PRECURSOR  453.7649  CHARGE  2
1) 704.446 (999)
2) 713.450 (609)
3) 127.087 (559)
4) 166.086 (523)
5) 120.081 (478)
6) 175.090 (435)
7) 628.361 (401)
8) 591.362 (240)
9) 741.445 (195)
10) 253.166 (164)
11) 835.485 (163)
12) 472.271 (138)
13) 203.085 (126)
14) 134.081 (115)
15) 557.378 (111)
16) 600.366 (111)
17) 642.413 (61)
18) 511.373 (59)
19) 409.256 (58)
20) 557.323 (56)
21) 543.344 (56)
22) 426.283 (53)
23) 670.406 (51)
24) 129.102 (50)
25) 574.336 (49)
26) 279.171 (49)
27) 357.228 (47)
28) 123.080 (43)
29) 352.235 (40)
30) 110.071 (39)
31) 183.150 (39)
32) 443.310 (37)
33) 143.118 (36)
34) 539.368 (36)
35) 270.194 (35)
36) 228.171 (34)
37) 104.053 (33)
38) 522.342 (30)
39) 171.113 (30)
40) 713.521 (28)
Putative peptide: AMIRVGLF
Chance of being right: 99%
Modifications: none; Theoretical neutral mass: 905.5157 Da; Matched intensity: 73%; Backbone bonds with an ion: 6 of 7; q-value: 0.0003; Source protein: 26S proteasome non-ATPase regulatory subunit 6 (rpn-7, Q20585); Protein's organism: Caenorhabditis elegans; Neutral mass: 905.515 Da; Order taken from the database: V5-G6
Peak annotations: [(704.45, "y6"), (713.45, "a7"), (166.09, "y1"), (120.08, "immonium F"), (175.09, "a2"), (628.36, "b6"), (591.36, "y5"), (741.45, "b7"), (835.49, "y7"), (472.27, "b4"), (203.09, "b2"), (600.37, "a6"), (426.28, "IRVG internal"), (574.34, "y5-NH3"), (279.17, "y2"), (143.12, "GL-CO internal"), (270.19, "IR internal"), (104.05, "immonium M"), (171.11, "GL internal")]

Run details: Sample origin: Caenorhabditis elegans. The sample: strain: syp-4::ha(ie29); gfp::cosa-1(meIs8); genotype: HA-tagged SYP-4, GFP-tagged COSA-1; material: meiotic nuclei from germline; time: young adult (48 hours after L1); medium: peptone-enriched nematode growth medium with E. coli OP50; treatment: bait: anti-HA antibody (SYP-4::HA); extract: anti-HA immunoprecipitation, in-gel digestion. The protease used was chymotrypsin.